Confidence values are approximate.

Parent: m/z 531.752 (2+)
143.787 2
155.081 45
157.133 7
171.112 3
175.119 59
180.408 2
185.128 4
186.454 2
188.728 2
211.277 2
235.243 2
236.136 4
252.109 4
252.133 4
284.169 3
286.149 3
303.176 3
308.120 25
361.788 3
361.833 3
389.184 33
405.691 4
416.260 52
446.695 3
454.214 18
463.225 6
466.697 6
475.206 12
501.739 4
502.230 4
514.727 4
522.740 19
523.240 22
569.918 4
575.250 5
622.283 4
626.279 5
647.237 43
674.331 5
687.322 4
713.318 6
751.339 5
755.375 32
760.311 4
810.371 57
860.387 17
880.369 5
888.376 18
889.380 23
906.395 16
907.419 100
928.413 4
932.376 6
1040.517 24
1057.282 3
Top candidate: LGDSHDLQR plus a sodium ion in place of a proton (+21.982 Da), site not determined
Match confidence: strong
Observed mass: 1061.489 Da
Peak annotations: 171.112 (b2), 175.119 (y1), 286.149 (y2-NH3), 303.176 (y2), 308.120 (b3), 416.260 (y3), 446.695 (y7++), 466.697 (y8-NH3++), 475.206 (y8++), 522.740 (precursor-H2O++), 523.240 (precursor-H2O++ isotope), 647.237 (b6), 755.375 (y6), 860.387 (a8), 888.376 (b8), 932.376 (y8-NH3)

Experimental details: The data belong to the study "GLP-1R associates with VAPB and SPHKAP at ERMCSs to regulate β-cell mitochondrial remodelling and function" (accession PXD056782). Sample origin: Rattus norvegicus. Sample conditions: material: beta cell line (insulinoma cells); extract: anti-FLAG co-immunoprecipitate, on-bead tryptic digest. Cleavage enzyme: trypsin. Instrument: Q Exactive, HCD.